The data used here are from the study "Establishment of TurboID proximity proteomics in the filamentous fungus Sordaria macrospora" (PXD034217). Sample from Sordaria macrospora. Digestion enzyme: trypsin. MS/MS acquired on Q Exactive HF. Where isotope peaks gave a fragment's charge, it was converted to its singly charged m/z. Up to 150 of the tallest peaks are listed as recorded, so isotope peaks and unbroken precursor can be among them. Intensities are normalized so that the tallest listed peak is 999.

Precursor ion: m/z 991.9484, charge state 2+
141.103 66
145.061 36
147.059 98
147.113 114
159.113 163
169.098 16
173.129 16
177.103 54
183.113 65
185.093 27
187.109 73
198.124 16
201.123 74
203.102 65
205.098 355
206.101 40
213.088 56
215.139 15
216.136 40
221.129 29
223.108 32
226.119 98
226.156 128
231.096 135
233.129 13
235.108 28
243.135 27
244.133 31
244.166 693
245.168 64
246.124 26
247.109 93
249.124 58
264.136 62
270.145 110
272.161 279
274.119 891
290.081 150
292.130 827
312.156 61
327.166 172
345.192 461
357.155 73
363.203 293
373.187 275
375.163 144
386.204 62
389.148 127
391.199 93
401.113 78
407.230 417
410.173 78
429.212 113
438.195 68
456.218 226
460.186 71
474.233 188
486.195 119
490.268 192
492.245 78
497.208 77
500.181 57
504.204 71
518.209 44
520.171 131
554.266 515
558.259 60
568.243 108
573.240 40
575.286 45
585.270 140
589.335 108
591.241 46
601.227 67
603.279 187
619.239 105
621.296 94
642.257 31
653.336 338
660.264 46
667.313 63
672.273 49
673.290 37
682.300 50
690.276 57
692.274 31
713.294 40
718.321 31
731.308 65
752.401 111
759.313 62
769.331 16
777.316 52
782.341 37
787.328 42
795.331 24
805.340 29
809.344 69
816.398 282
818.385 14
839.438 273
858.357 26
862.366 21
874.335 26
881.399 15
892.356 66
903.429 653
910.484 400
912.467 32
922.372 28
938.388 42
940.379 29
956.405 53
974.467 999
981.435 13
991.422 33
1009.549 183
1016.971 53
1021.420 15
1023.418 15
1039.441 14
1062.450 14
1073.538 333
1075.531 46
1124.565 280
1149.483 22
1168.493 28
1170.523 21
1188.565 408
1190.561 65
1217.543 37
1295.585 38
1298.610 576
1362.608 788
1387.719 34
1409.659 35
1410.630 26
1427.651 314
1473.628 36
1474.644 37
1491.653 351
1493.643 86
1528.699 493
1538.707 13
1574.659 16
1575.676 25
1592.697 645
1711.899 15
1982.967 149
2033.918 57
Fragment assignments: 145.061 is int(GS); 147.113 is y1; 159.113 is int(SV-CO); 169.098 is int(SV-H2O); 173.129 is int(VT-CO); 177.103 is a2; 183.113 is int(VT-H2O); 187.109 is int(SV); 201.123 is int(VT); 203.102 is int(TE-CO); 205.098 is b2; 206.101 is b2 isotope; 213.088 is int(TE-H2O); 226.156 is y2-H2O; 231.096 is int(TE); 244.166 is y2; 245.168 is y2 isotope; 264.136 is a3; 274.119 is b3-H2O; 290.081 is int(C[Propionamide]D); 292.130 is b3; 363.203 is a4; 373.187 is b4-H2O; 389.148 is int(C[Propionamide]DV); 391.199 is b4; 407.230 is y3; 410.173 is int(YVM[Oxidation]); 460.186 is int(C[Propionamide]DVA); 474.233 is b5-H2O; 490.268 is y4-CH4SO; 492.245 is b5; 497.208 is int(SYVM[Oxidation]); 520.171 is int(TEC[Propionamide]D); 554.266 is y4; 573.240 is int(YVM[Oxidation]Y); 589.335 is y5-CH4SO; 603.279 is b6-H2O; 653.336 is y5; 673.290 is y11-NH3++; 752.401 is y6-CH4SO; 795.331 is b7; 816.398 is y6; 881.399 is y15-NH3++; 892.356 is b8-H2O; 903.429 is y7; 974.467 is y8; 1062.450 is b10-H2O; 1073.538 is y9; 1124.565 is y10-CH4SO; 1149.483 is b11-H2O; 1188.565 is y10; 1298.610 is y11-CH4SO; 1362.608 is y11; 1427.651 is y12-CH4SO; 1491.653 is y12; 1528.699 is y13-CH4SO; 1575.676 is y13-NH3; 1592.697 is y13
Likeliest peptide: FGSVTEC[Propionamide]DVASYVM[Oxidation]YPK
ID confidence: 0.90
Intensity explained: 69%; Bonds covered: 15 of 16; Observed mass: 1981.882 Da; Stretches of unproven order: F1-G2